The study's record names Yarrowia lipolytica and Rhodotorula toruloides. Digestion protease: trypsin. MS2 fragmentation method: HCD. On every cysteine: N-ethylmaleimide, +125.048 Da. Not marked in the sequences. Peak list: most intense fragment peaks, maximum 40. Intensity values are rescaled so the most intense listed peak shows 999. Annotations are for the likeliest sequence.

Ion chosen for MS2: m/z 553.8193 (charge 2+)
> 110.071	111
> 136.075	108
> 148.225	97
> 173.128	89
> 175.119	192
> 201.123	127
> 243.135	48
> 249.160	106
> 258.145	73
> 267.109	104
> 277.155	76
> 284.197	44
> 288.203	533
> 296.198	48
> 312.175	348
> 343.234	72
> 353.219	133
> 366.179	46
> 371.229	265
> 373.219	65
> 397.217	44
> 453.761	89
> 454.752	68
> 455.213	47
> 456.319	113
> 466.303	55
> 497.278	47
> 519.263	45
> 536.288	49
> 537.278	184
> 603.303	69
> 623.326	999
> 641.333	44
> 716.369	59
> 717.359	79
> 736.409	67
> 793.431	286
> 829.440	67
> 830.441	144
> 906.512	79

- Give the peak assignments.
  imm H: 110.071
a2: 173.128
y1: 175.119
b2: 201.123
internal SIG: 258.145
internal IGI: 284.197
b3-H2O: 296.198
y2: 312.175
a4: 343.234
b4-H2O: 353.219
b4: 371.229
y7++: 397.217
y8++: 453.761
b5-H2O: 466.303
y9++: 497.278
y5: 623.326
y6: 736.409
y7: 793.431
y8: 906.512

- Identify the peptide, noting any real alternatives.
  LSIGIPVDHR [99%]

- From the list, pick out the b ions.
  b2 and b4.

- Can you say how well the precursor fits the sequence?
  The calculated m/z equals 553.8195; accordingly, the error equals -0.3 ppm.